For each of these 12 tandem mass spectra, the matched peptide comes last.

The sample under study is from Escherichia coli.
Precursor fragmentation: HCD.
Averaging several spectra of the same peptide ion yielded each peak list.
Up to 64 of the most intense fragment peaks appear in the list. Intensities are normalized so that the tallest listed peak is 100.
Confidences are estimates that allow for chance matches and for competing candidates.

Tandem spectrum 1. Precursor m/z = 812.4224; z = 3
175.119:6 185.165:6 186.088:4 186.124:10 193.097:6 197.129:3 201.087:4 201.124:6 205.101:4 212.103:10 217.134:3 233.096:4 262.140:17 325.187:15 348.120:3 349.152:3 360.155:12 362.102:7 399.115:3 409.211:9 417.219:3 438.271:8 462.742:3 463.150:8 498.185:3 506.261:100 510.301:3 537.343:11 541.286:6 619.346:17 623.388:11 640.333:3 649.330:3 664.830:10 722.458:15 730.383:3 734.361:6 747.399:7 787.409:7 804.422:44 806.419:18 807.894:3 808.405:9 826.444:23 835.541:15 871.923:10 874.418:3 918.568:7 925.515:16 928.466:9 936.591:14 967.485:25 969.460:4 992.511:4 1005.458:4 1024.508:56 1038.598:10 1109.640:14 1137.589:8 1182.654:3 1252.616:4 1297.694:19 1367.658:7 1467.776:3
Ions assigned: 186.088 (internal-GQ) | 186.124 (b2) | 205.101 (internal-TM-CO) | 233.096 (internal-TM) | 262.140 (y2) | 348.120 (internal-TMD) | 349.152 (internal-YGQ) | 360.155 (internal-PFD) | 362.102 (internal-MDD) | 409.211 (y3) | 463.150 (internal-TMDD) | 506.261 (y4) | 619.346 (y5) | 730.383 (y6-NH3) | 747.399 (y6) | 787.409 (y7-NH3) | 804.422 (y7) | 806.419 (prec-H2O+++) | 967.485 (y8) | 1024.508 (y9) | 1137.589 (y10) | 1252.616 (y11) | 1367.658 (y12)
Match: GKPN[+0.9840]IIVLTMDDLGYGQLPFDK 0.98
Elemental formula: C111H175N25O34S; Bonds covered: 12 of 21; Species: Escherichia coli

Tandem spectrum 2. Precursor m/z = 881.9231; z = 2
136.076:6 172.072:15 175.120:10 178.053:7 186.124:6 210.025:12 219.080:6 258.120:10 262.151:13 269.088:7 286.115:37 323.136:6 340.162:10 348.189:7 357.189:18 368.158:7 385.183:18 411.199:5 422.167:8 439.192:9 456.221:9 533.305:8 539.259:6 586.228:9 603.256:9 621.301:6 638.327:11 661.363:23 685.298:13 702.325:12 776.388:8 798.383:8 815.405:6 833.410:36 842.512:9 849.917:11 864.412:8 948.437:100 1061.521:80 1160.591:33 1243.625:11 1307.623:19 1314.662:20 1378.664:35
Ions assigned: 172.072 (b2) | 175.120 (y1) | 219.080 (internal-AM[+15.9949]) | 258.120 (a3) | 262.151 (y2) | 269.088 (b3-NH3) | 286.115 (b3) | 357.189 (a4) | 368.158 (b4-NH3) | 385.183 (b4) | 439.192 (b5-NH3) | 456.221 (b5) | 533.305 (y5) | 539.259 (b6-CH4SO) | 586.228 (b6-NH3) | 603.256 (b6) | 638.327 (b7-CH4SO) | 661.363 (y6) | 685.298 (b7-NH3) | 702.325 (b7) | 776.388 (y7) | 798.383 (b8-NH3) | 815.405 (b8) | 833.410 (y8) | 849.917 (prec-CH4SO++) | 948.437 (y9) | 1061.521 (y10) | 1160.591 (y11) | 1243.625 (y12-CH4SO) | 1307.623 (y12) | 1314.662 (y13-CH4SO) | 1378.664 (y13)
Match: GNNVAM[+15.9949]VIN[+0.9840]GDQGTISR 0.99
Elemental formula: C70H119N23O28S; Bonds covered: 13 of 16

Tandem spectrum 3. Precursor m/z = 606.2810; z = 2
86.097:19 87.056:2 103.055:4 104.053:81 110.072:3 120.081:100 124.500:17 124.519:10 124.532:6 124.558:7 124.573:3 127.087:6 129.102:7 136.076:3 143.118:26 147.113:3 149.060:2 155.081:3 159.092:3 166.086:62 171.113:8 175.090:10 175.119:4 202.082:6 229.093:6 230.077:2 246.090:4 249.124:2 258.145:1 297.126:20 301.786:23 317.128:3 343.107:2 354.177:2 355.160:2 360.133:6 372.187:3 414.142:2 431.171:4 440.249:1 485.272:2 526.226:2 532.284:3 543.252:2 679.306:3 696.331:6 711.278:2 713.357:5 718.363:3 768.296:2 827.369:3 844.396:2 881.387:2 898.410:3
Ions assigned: 86.097 (imm. L/I) | 87.056 (imm. N) | 104.053 (imm. M) | 120.081 (imm. F) | 143.118 (a2) | 166.086 (y1) | 171.113 (b2) | 202.082 (internal-SN) | 229.093 (internal-NN) | 246.090 (internal-NM) | 258.145 (b3) | 297.126 (y2) | 317.128 (internal-NMA) | 354.177 (b4-H2O) | 355.160 (b4-NH3) | 360.133 (internal-NNM) | 372.187 (b4) | 431.171 (internal-NNMA) | 485.272 (b5) | 696.331 (b7-NH3) | 713.357 (b7) | 827.369 (b8-NH3) | 844.396 (b8) | 898.410 (b9-NH3)
Match: GISNLNNMAMF 0.99
Elemental formula: C51H82N14O16S2; Bonds covered: 8 of 10; Species: Escherichia coli

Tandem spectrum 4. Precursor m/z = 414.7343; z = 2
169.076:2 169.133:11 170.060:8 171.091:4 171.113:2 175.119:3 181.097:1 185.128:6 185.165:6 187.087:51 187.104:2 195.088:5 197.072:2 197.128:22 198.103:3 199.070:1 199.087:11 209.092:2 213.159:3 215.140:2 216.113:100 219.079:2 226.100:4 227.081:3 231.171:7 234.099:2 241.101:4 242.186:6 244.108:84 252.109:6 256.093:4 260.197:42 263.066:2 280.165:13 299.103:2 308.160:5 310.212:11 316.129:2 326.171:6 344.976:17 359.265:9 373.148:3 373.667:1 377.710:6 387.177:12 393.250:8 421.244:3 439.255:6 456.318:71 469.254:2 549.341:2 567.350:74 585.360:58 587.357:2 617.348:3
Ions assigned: 169.133 (internal-PV-CO) | 185.165 (internal-VL-CO) | 197.128 (internal-PV) | 213.159 (internal-VL) | 216.113 (a2) | 226.100 (b2-H2O) | 242.186 (y2-H2O) | 244.108 (b2) | 260.197 (y2) | 308.160 (internal-EPV-H2O) | 310.212 (internal-PVL) | 316.129 (internal-WE) | 326.171 (internal-EPV) | 359.265 (y3) | 373.148 (b3) | 377.710 (y6-NH3++) | 439.255 (internal-EPVL) | 456.318 (y4) | 567.350 (y5-H2O) | 585.360 (y5)
Match: GWEPVLK 0.95
Elemental formula: C40H61N9O10; Bonds covered: 4 of 6; Species: Escherichia coli

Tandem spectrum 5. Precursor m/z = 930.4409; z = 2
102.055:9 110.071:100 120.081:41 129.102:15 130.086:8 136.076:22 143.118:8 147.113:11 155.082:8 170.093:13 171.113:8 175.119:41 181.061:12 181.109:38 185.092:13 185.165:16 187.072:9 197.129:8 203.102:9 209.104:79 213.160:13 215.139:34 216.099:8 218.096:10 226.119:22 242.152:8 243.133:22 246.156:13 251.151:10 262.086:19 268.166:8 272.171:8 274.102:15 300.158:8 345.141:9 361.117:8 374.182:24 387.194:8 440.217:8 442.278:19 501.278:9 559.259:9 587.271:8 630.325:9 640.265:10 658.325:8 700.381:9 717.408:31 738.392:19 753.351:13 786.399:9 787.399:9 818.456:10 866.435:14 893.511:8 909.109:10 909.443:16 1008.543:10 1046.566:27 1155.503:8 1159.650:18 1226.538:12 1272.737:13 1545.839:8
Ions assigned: 102.055 (imm. E) | 110.071 (imm. H) | 120.081 (imm. F) | 181.109 (a2) | 209.104 (b2) | 361.117 (internal-C[+57.0215]EA) | 374.182 (y3) | 640.265 (b6) | 753.351 (b7) | 866.435 (b8) | 1155.503 (b10) | 1226.538 (b11)
Match: HATNSELLC[+57.0215]EAFLHAF 0.90
Elemental formula: C83H122N22O25S; Bonds covered: 7 of 15; Species: Escherichia coli

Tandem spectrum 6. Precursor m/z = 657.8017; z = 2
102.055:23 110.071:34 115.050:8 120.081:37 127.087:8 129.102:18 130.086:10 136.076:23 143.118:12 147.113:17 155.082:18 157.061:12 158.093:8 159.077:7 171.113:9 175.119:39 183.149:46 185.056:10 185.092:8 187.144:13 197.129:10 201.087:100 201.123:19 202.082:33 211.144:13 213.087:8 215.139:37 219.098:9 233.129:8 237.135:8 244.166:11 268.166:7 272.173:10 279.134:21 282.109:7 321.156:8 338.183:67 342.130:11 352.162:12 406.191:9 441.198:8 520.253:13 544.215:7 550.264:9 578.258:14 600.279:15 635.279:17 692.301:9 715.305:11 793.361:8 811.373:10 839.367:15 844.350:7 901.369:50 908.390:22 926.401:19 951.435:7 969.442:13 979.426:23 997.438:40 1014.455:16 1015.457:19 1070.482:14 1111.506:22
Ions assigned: 102.055 (imm. E) | 110.071 (imm. H) | 120.081 (imm. F) | 127.087 (a2) | 155.082 (b2) | 201.087 (y2-H2O) | 219.098 (y2) | 268.166 (b3) | 520.253 (b5) | 578.258 (internal-PLDHD) | 635.279 (b6) | 692.301 (b7) | 811.373 (a8) | 839.367 (b8) | 908.390 (b9-H2O) | 926.401 (b9) | 969.442 (a10) | 979.426 (b10-H2O) | 997.438 (b10)
Match: GPLDHDGFSAVEA 0.99
Elemental formula: C57H83N15O21; Bonds covered: 9 of 12; Species: Escherichia coli

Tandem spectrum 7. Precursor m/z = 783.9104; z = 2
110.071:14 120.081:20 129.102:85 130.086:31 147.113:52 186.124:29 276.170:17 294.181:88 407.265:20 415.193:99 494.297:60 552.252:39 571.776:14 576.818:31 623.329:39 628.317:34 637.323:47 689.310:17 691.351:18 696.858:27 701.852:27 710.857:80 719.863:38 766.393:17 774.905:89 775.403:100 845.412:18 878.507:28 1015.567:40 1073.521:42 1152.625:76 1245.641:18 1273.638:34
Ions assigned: 110.071 (imm. H) | 120.081 (imm. F) | 129.102 (y1-H2O) | 130.086 (y1-NH3) | 147.113 (y1) | 186.124 (b2) | 276.170 (y2-H2O) | 294.181 (y2) | 407.265 (y3) | 415.193 (b4) | 494.297 (y4) | 552.252 (b5) | 571.776 (b10-H2O++) | 576.818 (y9++) | 628.317 (b11-H2O++) | 637.323 (b11++) | 689.310 (b6) | 691.351 (y11++) | 701.852 (b12-H2O++) | 710.857 (b12++) | 774.905 (prec-H2O++) | 775.403 (prec-NH3++) | 845.412 (b7) | 878.507 (y7) | 1015.567 (y8) | 1073.521 (b9) | 1152.625 (y9) | 1245.641 (a11) | 1273.638 (b11)
Match: GKNDHHRVESLFK 0.99
Elemental formula: C68H107N23O20; Bonds covered: 9 of 12; Species: Escherichia coli

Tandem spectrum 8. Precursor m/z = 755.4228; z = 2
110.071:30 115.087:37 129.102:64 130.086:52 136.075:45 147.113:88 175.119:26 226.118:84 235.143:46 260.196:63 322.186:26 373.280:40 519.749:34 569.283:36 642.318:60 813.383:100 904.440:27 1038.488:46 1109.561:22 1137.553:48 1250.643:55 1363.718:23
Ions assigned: 129.102 (y1-H2O) | 130.086 (y1-NH3) | 147.113 (y1) | 226.118 (internal-PQ) | 260.196 (y2) | 373.280 (y3) | 519.749 (b10++) | 569.283 (b11++) | 642.318 (b6) | 813.383 (b8) | 1038.488 (b10) | 1109.561 (a11) | 1137.553 (b11) | 1250.643 (b12) | 1363.718 (b13)
Match: GRIAEDGNPQVLIK 0.90
Elemental formula: C65H112N20O21; Bonds covered: 6 of 13; Species: Escherichia coli

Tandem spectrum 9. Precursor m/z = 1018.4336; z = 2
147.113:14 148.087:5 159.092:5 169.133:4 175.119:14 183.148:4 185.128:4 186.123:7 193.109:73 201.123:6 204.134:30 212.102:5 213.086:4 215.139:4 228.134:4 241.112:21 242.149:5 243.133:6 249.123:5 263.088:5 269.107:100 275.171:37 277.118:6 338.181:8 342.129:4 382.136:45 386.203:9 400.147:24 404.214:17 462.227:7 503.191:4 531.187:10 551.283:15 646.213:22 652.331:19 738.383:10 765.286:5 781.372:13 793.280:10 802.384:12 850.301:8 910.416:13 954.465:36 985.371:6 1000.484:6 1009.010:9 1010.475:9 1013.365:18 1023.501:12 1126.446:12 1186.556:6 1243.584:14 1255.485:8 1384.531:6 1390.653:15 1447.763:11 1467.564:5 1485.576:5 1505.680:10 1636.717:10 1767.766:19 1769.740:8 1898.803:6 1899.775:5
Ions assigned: 147.113 (y1) | 186.123 (y2-H2O) | 204.134 (y2) | 215.139 (internal-LE-CO) | 241.112 (a2) | 243.133 (internal-LE) | 249.123 (internal-TF) | 263.088 (internal-MM) | 269.107 (b2) | 275.171 (y3) | 277.118 (internal-FE) | 382.136 (b3-H2O) | 386.203 (y4-H2O) | 400.147 (b3) | 404.214 (y4) | 503.191 (a4) | 531.187 (b4) | 551.283 (y5) | 646.213 (b5) | 652.331 (y6) | 765.286 (a6) | 781.372 (y7) | 793.280 (b6) | 850.301 (b7) | 910.416 (y8) | 985.371 (a8) | 1013.365 (b8) | 1023.501 (y9) | 1126.446 (b9) | 1186.556 (y10) | 1243.584 (y11) | 1255.485 (b10) | 1384.531 (b11) | 1390.653 (y12) | 1467.564 (b12-H2O) | 1485.576 (b12) | 1505.680 (y13) | 1636.717 (y14) | 1767.766 (y15) | 1898.803 (y16)
Match: HMMMDFGYLEETFEAGK 0.99
Elemental formula: C90H130N20O28S3; Bonds covered: 16 of 16; Species: Escherichia coli

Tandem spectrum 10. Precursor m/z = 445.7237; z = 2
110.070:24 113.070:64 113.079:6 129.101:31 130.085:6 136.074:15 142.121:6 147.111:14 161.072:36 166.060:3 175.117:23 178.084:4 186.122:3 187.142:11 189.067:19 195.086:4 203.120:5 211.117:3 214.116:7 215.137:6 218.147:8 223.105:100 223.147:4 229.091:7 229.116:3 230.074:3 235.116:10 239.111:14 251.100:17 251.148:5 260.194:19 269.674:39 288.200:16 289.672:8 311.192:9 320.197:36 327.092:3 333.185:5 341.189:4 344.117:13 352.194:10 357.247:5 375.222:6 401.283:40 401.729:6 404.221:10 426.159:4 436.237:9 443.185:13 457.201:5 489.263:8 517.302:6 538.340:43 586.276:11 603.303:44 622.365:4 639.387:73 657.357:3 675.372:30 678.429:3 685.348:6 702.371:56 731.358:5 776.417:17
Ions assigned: 129.101 (y1-H2O) | 130.085 (y1-NH3) | 147.111 (y1) | 161.072 (a2) | 189.067 (b2) | 260.194 (y2) | 344.117 (internal-NND) | 375.222 (y3) | 443.185 (internal-VNND) | 457.201 (internal-NNDL) | 489.263 (y4) | 586.276 (y5-NH3) | 603.303 (y5) | 685.348 (y6-NH3) | 702.371 (y6)
Match: GMVNNDLK 0.99
Elemental formula: C36H63N11O13S; Bonds covered: 6 of 7; Species: Escherichia coli

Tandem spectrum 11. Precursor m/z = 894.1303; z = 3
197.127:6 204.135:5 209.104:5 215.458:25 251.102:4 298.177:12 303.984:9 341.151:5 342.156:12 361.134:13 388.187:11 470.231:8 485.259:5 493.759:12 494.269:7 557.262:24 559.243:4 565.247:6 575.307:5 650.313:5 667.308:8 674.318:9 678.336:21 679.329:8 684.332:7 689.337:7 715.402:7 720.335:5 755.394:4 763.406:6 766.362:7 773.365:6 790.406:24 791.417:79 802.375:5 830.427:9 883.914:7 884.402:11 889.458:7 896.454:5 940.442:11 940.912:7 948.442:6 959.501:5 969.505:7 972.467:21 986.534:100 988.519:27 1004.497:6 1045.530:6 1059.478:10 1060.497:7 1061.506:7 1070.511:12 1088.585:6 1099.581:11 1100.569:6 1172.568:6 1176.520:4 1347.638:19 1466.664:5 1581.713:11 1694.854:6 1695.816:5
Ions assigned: 197.127 (internal-PV) | 204.135 (y2) | 209.104 (b2) | 298.177 (internal-PVT) | 361.134 (internal-TSGN[+0.9840]) | 470.231 (internal-PAGMI) | 485.259 (b10-H2O++) | 493.759 (y11++) | 494.269 (b10++) | 565.247 (b6) | 575.307 (y7) | 674.318 (b14++) | 678.336 (b7) | 679.329 (b7 isotope) | 689.337 (y8) | 773.365 (y9-NH3) | 790.406 (y9) | 791.417 (b8) | 889.458 (y10) | 896.454 (b18++) | 969.505 (b10-H2O) | 986.534 (y11) | 1088.585 (b11) | 1099.581 (y12) | 1100.569 (y12 isotope) | 1347.638 (b14) | 1581.713 (b16) | 1694.854 (b17)
Match: HAPAGMILPVTSGN[+0.9840]YAIPVTNGSGAVGK 0.99
Elemental formula: C118H190N32O37S; Bonds covered: 14 of 27

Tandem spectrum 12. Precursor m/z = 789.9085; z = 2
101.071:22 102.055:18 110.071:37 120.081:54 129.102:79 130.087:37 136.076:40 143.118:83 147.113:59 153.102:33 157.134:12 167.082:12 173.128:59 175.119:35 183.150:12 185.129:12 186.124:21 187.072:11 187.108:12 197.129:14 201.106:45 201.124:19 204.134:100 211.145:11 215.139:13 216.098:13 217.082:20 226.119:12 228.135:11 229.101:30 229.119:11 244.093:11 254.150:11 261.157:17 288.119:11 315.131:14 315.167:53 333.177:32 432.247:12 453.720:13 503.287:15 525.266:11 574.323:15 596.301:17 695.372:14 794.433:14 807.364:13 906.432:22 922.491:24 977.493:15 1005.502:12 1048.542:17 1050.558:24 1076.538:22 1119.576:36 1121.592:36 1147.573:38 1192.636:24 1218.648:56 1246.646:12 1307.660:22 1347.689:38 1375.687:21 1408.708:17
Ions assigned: 101.071 (imm. Q) | 102.055 (imm. E) | 129.102 (y1-H2O) | 130.087 (y1-NH3) | 143.118 (a2) | 147.113 (y1) | 153.102 (b2-H2O) | 186.124 (y2-H2O) | 187.108 (y2-NH3) | 204.134 (y2) | 254.150 (b3-H2O) | 315.167 (y3-H2O) | 333.177 (y3) | 432.247 (y4) | 503.287 (y5) | 574.323 (y6) | 807.364 (b8) | 906.432 (b9) | 977.493 (a10) | 1005.502 (b10) | 1048.542 (a11) | 1076.538 (b11) | 1119.576 (a12) | 1147.573 (b12) | 1218.648 (a13) | 1246.646 (b13) | 1307.660 (y13) | 1347.689 (a14) | 1375.687 (b14) | 1408.708 (y14)
Match: GLTDAAQQVVAAVEGK + a sodium ion in place of a proton (+21.982 Da) (site open) 0.99
Species: Escherichia coli